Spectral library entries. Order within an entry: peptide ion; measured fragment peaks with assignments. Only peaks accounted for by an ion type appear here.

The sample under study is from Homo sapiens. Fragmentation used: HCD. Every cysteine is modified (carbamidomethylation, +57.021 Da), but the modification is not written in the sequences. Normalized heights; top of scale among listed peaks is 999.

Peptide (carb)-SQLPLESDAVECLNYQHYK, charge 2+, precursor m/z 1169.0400
[241.093, 999] "b2-H2O+";[101.071, 349] "imm(Q)";[340.186, 307] "internal PLE";[447.234, 221] "y3+";[372.187, 161] "b3+";[259.103, 160] "b2+";[542.244, 154] "internal PLESD";[738.356, 110] "y5+";[852.399, 105] "y6+";[110.071, 102] "imm(H)";
[1254.552, 97] "y9+";[1125.508, 92] "y8+";[613.281, 88] "internal PLESDA";[427.217, 85] "internal PLES";[310.175, 83] "y2+";[575.292, 76] "y4+";[429.188, 56] "internal YQH";[965.484, 51] "y7+";[147.113, 50] "y1+";[557.281, 50] "y4-H2O+";
[469.241, 44] "b4+";[558.264, 41] "y4-NH3+";[388.164, 37] "internal CLN";[274.103, 35] "internal SDA";[1353.619, 34] "y10+";[136.076, 34] "imm(Y)";[129.102, 32] "y1-H2O+";[1424.665, 31] "y11+";[242.078, 28] "b2-NH3+";[1626.727, 27] "y13+"
Confidence: very strong

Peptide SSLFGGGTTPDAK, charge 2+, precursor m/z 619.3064
[430.230, 999] "y4+";[270.145, 697] "b3-H2O+";[120.081, 658] "imm(F)";[803.391, 564] "y9+";[218.150, 463] "y2+";[233.165, 259] "internal LF-CO";[950.458, 220] "y10+";[746.369, 195] "y8+";[175.071, 194] "b2+";[284.124, 164] "internal PDA";
[129.102, 158] "y1-H2O+";[261.160, 142] "internal LF";[147.076, 127] "a2+";[412.219, 125] "y4-H2O+";[531.277, 117] "y5+";[147.113, 112] "y1+";[288.155, 105] "b3+";[213.087, 99] "internal PD";[333.177, 84] "y3+";[159.076, 78] "internal GT";
[201.123, 76] "y2-NH3+";[157.061, 76] "b2-H2O+";[689.347, 74] "y7+";[185.092, 71] "internal PD-CO";[200.139, 66] "y2-H2O+";[205.097, 57] "internal FG";[130.086, 50] "y1-NH3+";[785.381, 44] "y9-H2O+";[314.135, 41] "internal TPD";[632.324, 39] "y6+";
[177.102, 37] "internal FG-CO";[728.353, 36] "y8-H2O+"
Confidence: very strong